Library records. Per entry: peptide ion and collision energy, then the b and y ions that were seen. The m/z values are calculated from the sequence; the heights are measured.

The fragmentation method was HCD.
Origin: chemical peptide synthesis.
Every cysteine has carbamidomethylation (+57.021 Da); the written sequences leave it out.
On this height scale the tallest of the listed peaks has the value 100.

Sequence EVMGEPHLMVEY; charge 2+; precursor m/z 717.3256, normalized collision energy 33
182.081 97 y1
229.118 100 b2
311.124 10 y2
360.159 6 b3
410.192 10 y3
417.180 4 b4
512.733 2 b9^2+
546.223 3 b5
654.317 3 y5
780.334 10 b7
791.376 7 y6
888.428 53 y7
893.419 41 b8
1017.471 3 y8
1024.459 57 b9
1074.492 22 y9
1123.527 15 b10
1205.533 35 y10
1252.570 7 b11

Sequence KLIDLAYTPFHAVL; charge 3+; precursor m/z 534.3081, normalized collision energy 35
132.102 36 y1
231.170 6 y2
242.186 6 b2
302.207 1 y3
327.713 1 b6^2+
342.197 34 y6^2+
355.270 11 b3
392.721 4 y7^2+
439.266 24 y4
459.768 6 b8^2+
470.297 26 b4
583.381 47 b5
586.335 6 y5
650.358 8 b11^2+
654.419 100 b6
683.388 56 y6
685.877 5 b12^2+
735.411 1 b13^2+
784.435 17 y7
817.482 46 b7
918.529 5 b8
947.499 5 y8
1162.651 5 b10

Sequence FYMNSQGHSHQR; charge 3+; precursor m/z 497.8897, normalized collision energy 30
175.119 5 y1
303.178 6 y2
311.139 13 b2
361.178 1 y6^2+
425.207 4 y7^2+
440.236 6 y3
468.723 17 y8^2+
525.745 34 y9^2+
527.268 12 y4
591.265 100 y10^2+
672.797 36 y11^2+
721.349 15 y6
849.407 4 y7
936.439 6 y8
1050.482 4 y9

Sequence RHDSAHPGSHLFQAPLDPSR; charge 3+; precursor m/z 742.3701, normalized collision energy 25
175.119 7 y1
359.204 63 y3
541.747 18 b10^2+
598.289 20 b11^2+
671.824 12 b12^2+
684.357 22 y12^2+
684.367 22 y6
704.322 36 b6
735.853 23 b13^2+
755.405 12 y7
761.394 26 y14^2+
771.371 34 b14^2+
876.440 18 b16^2+
883.463 9 y8
933.953 100 b17^2+
1030.532 25 y9
1143.616 7 y10

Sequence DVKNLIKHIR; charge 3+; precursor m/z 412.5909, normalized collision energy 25
175.119 9 y1
213.135 22 y3^2+
215.103 7 b2
277.182 8 y4^2+
288.203 8 y2
333.724 2 y5^2+
342.208 1 b6^2+
343.198 2 b3
390.266 3 y6^2+
425.262 39 y3
447.288 27 y7^2+
457.241 4 b4
474.785 1 b8^2+
511.335 100 y8^2+
531.327 2 b9^2+
553.357 34 y4
560.869 6 y9^2+
570.325 18 b5
683.409 5 b6
779.525 2 y6
811.504 1 b7
893.568 3 y7

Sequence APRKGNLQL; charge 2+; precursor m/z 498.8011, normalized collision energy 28
132.102 4 y1
169.097 3 b2
260.160 18 y2
312.682 1 b6^2+
325.198 8 b3
369.224 18 b7^2+
373.245 2 y3
414.756 2 y7^2+
433.254 100 b8^2+
453.293 5 b4
463.283 14 y8^2+
510.315 4 b5
624.358 20 b6
672.404 5 y6
737.442 44 b7
828.505 3 y7
865.500 5 b8
925.558 1 y8

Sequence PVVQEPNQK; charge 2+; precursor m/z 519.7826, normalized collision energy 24
147.113 15 y1
197.128 100 b2
296.197 25 b3
421.722 8 y7^2+
424.255 14 b4
486.267 39 y4
553.298 27 b5
615.310 26 y5
743.368 37 y6
842.437 96 y7
941.505 12 y8

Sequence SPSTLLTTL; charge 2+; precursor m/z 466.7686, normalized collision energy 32
132.102 100 y1
185.092 30 b2
233.150 57 y2
334.197 15 y3
486.256 33 b5
599.340 29 b6

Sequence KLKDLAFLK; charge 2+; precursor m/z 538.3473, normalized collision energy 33
147.113 67 y1
242.186 26 b2
260.197 36 y2
370.281 8 b3
407.265 23 y3
408.753 5 b7^2+
417.758 9 y7^2+
465.295 3 b8^2+
474.300 5 y8^2+
478.302 14 y4
485.308 6 b4
591.386 28 y5
598.392 7 b5
669.429 16 b6
706.413 50 y6
816.498 58 b7
834.508 100 y7
929.582 35 b8
947.592 71 y8